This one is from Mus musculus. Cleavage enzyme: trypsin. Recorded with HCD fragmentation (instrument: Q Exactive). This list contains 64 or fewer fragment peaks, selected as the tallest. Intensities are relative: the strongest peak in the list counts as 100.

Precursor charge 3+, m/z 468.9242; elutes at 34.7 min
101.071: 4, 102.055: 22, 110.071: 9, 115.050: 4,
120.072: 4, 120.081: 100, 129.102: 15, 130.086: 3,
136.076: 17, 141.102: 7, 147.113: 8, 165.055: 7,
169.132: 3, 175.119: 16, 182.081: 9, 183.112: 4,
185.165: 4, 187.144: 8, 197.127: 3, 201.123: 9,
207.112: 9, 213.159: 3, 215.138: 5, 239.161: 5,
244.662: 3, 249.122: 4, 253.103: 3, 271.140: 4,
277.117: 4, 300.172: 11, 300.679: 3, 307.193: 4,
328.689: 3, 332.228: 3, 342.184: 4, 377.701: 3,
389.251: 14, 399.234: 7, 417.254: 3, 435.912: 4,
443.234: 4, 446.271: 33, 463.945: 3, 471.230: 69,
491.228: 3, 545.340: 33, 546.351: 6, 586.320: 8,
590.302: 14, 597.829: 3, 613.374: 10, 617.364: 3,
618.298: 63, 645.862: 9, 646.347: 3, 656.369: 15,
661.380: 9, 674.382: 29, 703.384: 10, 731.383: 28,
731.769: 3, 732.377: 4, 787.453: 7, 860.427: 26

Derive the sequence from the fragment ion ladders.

Taking the precursor at m/z 468.9242 with its charge of 3+, we get a neutral mass of 1403.751 Da.

Take water plus a proton (19.018) as the start and read the y series from the C-terminus:
y1 147.113: +128.095 = K
y 389.251: +242.138 = a gap (could be E + L/I, or K + N, in either order)
y 446.271: +57.020 = G
y 545.340: +99.069 = V
y 674.382: +129.042 = E
Gap between the last y ion and the whole peptide (MH+): 730.38 = an unresolved gap

b ladder as read from the N-terminus, with a proton (1.007) as the base:
b 342.184: +341.177 = an unresolved gap
b 471.230: +129.046 = E
b 618.298: +147.068 = F
b 731.383: +113.085 = L/I
b 860.427: +129.044 = E

From these steps alone: [gap 341.177]EFLEVG[gap 242.138]K. Mass does not tell L from I, so L stands for either.

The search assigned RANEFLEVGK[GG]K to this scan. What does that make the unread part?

341.177 Da is RAN, whose residues add up to 341.181.
242.138 Da is K[GG], whose residues add up to 242.138.
Its calculated mass is 1403.752 Da, and the precursor gives 1403.751.

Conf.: 0.99
Ion assignments:
imm E	102.06
imm F	120.08
y1-H2O	129.10
y1-NH3	130.09
y1	147.11
int. EF-CO	249.12
int. EF	277.12
y5-H2O++	328.69
b3	342.18
y2	389.25
int. VGK[GG]	399.23
a4	443.23
y3	446.27
b4	471.23
y4	545.34
a5	590.30
b5	618.30
y5-H2O	656.37
y5	674.38
a6	703.38
b6	731.38
b7	860.43